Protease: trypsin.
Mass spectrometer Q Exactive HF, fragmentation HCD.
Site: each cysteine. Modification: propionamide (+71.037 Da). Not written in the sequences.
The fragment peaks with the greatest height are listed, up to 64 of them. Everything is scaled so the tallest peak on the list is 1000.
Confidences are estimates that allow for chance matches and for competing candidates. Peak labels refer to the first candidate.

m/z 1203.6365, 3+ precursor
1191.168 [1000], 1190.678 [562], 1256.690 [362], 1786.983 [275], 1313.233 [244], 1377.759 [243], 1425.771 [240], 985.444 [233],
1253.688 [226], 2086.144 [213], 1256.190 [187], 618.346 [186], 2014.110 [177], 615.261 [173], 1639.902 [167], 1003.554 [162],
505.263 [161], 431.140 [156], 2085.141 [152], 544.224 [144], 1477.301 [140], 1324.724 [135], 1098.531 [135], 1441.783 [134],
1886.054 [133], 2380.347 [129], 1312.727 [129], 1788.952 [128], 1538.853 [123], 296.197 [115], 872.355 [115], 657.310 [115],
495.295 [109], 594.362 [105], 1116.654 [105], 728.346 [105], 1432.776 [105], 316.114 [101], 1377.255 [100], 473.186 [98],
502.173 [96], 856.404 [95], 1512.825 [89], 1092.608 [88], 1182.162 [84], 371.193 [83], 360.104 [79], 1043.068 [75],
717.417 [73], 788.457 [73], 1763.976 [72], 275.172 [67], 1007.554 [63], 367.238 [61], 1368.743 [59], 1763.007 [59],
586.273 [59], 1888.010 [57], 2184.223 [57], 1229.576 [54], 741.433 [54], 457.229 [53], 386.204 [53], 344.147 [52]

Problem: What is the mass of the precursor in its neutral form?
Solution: Using (m/z − 1.00728) × 3, the mass is 3607.888 Da.

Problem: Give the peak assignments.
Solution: {"y2": 275.172, "y4": 505.263, "y5": 618.346, "y6": 717.417, "y7": 788.457, "y9": 1003.554, "y11": 1253.688, "y12": 1324.724, "y13": 1425.771, "y14": 1538.853, "y15": 1639.902, "y16": 1786.983, "y17": 1886.054, "y19": 2014.110, "y19²⁺": 1007.554, "y20": 2085.141, "y20²⁺": 1043.068, "y21": 2184.223, "y21²⁺": 1092.608, "y23": 2380.347, "y23²⁺": 1190.678, "y24²⁺": 1256.190, "y25²⁺": 1312.727, "y26²⁺": 1377.255, "b4": 457.229, "b5": 586.273, "b6": 657.310, "b7": 728.346, "b8": 856.404, "b9": 985.444, "b10": 1098.531, "b11": 1229.576, "y3-H2O": 386.204, "y23-NH3²⁺": 1182.162, "y26-NH3²⁺": 1368.743, "y27-NH3²⁺": 1432.776, "int(PVV)": 296.197, "int(DEA)": 316.114, "int(LDD)": 344.147, "int(DDE)": 360.104, "int(PVVA)": 367.238, "int(QEL)": 371.193, "int(DDEA)": 431.140, "int(LDDE)": 473.186, "int(PVVAGA)": 495.295, "y24²⁺ iso1": 1256.690, "y25²⁺ iso1": 1313.233, "y26²⁺ iso1": 1377.759, "y20 iso1": 2086.144}

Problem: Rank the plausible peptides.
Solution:
1) ILDDEAAQELMPVVAGAVFTLTAHLSQAVLTEQK, secure